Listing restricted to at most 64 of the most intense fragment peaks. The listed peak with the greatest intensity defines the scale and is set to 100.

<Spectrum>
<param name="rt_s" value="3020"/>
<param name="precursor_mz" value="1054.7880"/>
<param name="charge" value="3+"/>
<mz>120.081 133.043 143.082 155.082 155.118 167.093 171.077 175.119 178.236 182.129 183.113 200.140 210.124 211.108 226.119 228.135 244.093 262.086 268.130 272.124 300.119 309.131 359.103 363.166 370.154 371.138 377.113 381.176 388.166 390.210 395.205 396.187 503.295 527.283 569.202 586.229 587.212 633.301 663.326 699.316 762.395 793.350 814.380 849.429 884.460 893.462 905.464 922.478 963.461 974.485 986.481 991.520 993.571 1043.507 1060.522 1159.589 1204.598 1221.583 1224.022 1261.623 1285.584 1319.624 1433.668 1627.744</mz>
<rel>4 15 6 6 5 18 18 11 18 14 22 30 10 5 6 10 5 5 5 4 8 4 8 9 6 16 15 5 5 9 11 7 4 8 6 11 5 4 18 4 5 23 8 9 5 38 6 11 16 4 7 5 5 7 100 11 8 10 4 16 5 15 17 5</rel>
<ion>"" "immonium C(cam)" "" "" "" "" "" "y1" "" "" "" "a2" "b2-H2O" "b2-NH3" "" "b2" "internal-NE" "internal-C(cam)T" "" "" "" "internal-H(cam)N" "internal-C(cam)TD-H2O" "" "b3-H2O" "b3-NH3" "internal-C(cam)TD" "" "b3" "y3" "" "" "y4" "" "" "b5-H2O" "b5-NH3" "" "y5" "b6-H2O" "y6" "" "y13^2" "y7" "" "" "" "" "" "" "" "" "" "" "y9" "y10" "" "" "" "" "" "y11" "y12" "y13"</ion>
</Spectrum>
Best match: QVC(cam)TDINEC(cam)ETGQH(cam)NC(cam)VPNSVC(cam)INTR
Confidence: 0.90
Lower-ranked matches: none
Calculated mass: 3161.3383 Da
Precursor mass error: +1.2 ppm
Share of listed intensity explained: 51%
Bonds covered: 13 of 25
Source protein: Cartilage oligomeric matrix protein (COMP, P49747)
Position in protein: 176-201
Organism: Homo sapiens

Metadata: Sample origin: Homo sapiens. Sample conditions: material: nucleus pulposus; treatment: ex vivo explant culture with heavy arginine and lysine in hypoxia (1% oxygen); time: 7 days; medium: arginine- and lysine-free alpha-MEM with 10% dialysed FBS, Arg6 and Lys4. Digestion was done with trypsin. These are HCD spectra acquired on Orbitrap Fusion Lumos.